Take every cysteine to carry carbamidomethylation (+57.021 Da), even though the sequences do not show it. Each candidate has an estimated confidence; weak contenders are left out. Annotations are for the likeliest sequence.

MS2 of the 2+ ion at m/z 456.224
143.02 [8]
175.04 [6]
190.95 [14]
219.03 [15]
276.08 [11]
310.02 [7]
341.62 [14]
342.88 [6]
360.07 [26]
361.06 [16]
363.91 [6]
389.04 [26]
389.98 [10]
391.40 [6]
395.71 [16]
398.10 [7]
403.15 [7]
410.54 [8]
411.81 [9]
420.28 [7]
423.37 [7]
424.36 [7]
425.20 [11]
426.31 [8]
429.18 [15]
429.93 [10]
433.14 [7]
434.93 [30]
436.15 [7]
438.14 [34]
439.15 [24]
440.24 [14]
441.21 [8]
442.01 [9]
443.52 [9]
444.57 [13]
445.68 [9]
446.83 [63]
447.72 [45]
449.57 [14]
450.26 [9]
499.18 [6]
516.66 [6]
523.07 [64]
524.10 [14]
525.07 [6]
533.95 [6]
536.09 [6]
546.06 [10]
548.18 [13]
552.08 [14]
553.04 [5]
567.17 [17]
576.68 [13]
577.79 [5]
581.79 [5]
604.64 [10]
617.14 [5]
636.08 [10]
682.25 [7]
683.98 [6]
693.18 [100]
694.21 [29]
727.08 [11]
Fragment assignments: [(175.04, "y1 +R"), (360.07, "y3 +GQ"), (523.07, "y4 +Y"), (636.08, "y5 +L"), (693.18, "y6 +G"), (219.03, "b2 +SM"), (276.08, "b3 +G"), (389.04, "b4 +L"), (552.08, "b5 +Y"), (190.95, "a2"), (446.83, "parent-H2O++"), (389.98, "b4 iso1"), (524.10, "y4 iso1"), (553.04, "b5 iso1"), (694.21, "y6 iso1")]
Top candidate: SMGLYGQR, 0.95
Modified residues: none
Monoisotopic mass: 910.4331 Da
Explained intensity: 43%
Bond coverage: 5 of 7
Neutral mass: 910.433 Da

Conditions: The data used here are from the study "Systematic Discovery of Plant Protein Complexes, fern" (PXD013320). Material from Ceratopteris richardii was analysed. Proteolytic enzyme: trypsin. Instrument of acquisition: Orbitrap Fusion. MS2 resolution: low (0.5 m/z tolerance).